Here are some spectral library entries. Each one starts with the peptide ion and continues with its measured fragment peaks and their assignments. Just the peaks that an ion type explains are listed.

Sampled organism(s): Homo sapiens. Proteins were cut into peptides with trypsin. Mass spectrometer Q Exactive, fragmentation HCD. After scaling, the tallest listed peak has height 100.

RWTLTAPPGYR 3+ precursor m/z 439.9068
1) peak_mz = 112.086; relInt = 4; assignment = imm. R-NH3
2) peak_mz = 136.075; relInt = 16; assignment = imm. Y
3) peak_mz = 155.081; relInt = 5; assignment = int. PG
4) peak_mz = 157.107; relInt = 4; assignment = y1-H2O
5) peak_mz = 158.091; relInt = 4; assignment = y1-NH3
6) peak_mz = 173.091; relInt = 4; assignment = int. TA
7) peak_mz = 175.118; relInt = 13; assignment = y1
8) peak_mz = 246.630; relInt = 15; assignment = y4(2+)
9) peak_mz = 295.157; relInt = 41; assignment = y5(2+)
10) peak_mz = 318.142; relInt = 3; assignment = int. PGY
11) peak_mz = 320.680; relInt = 8; assignment = b5-H2O(2+)
12) peak_mz = 395.201; relInt = 9; assignment = y3
13) peak_mz = 426.223; relInt = 4; assignment = b3-H2O
14) peak_mz = 444.233; relInt = 24; assignment = b3
15) peak_mz = 462.259; relInt = 4; assignment = b8(2+)
16) peak_mz = 475.227; relInt = 12; assignment = y4-NH3
17) peak_mz = 492.253; relInt = 100; assignment = y4
18) peak_mz = 557.317; relInt = 14; assignment = b4
19) peak_mz = 572.279; relInt = 6; assignment = y5-NH3
20) peak_mz = 589.306; relInt = 50; assignment = y5
21) peak_mz = 630.367; relInt = 6; assignment = a5
22) peak_mz = 640.352; relInt = 40; assignment = b5-H2O
23) peak_mz = 658.364; relInt = 19; assignment = b5
24) peak_mz = 660.342; relInt = 9; assignment = y6
25) peak_mz = 701.405; relInt = 35; assignment = a6
26) peak_mz = 729.399; relInt = 26; assignment = b6
27) peak_mz = 761.389; relInt = 5; assignment = y7
P(correct): 99%

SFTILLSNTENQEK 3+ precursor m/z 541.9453
1) peak_mz = 120.080; relInt = 41; assignment = imm. F
2) peak_mz = 129.101; relInt = 23; assignment = y1-H2O
3) peak_mz = 147.111; relInt = 16; assignment = y1
4) peak_mz = 207.111; relInt = 100; assignment = a2
5) peak_mz = 235.106; relInt = 23; assignment = b2
6) peak_mz = 276.154; relInt = 7; assignment = y2
7) peak_mz = 318.141; relInt = 16; assignment = b3-H2O
8) peak_mz = 328.220; relInt = 16; assignment = int. TIL
9) peak_mz = 336.153; relInt = 21; assignment = b3
10) peak_mz = 431.225; relInt = 17; assignment = b4-H2O
11) peak_mz = 449.240; relInt = 8; assignment = b4
12) peak_mz = 466.702; relInt = 6; assignment = y8-NH3(2+)
13) peak_mz = 501.228; relInt = 8; assignment = y4-NH3
14) peak_mz = 518.254; relInt = 23; assignment = y4
15) peak_mz = 544.311; relInt = 8; assignment = b5-H2O
16) peak_mz = 647.299; relInt = 20; assignment = y5
17) peak_mz = 748.338; relInt = 28; assignment = y6
18) peak_mz = 845.368; relInt = 7; assignment = y7-NH3
19) peak_mz = 862.389; relInt = 9; assignment = y7
20) peak_mz = 931.401; relInt = 8; assignment = y8-H2O
21) peak_mz = 932.391; relInt = 21; assignment = y8-NH3
22) peak_mz = 949.418; relInt = 21; assignment = y8
23) peak_mz = 1045.477; relInt = 7; assignment = y9-NH3
24) peak_mz = 1062.513; relInt = 6; assignment = y9
P(correct): 99%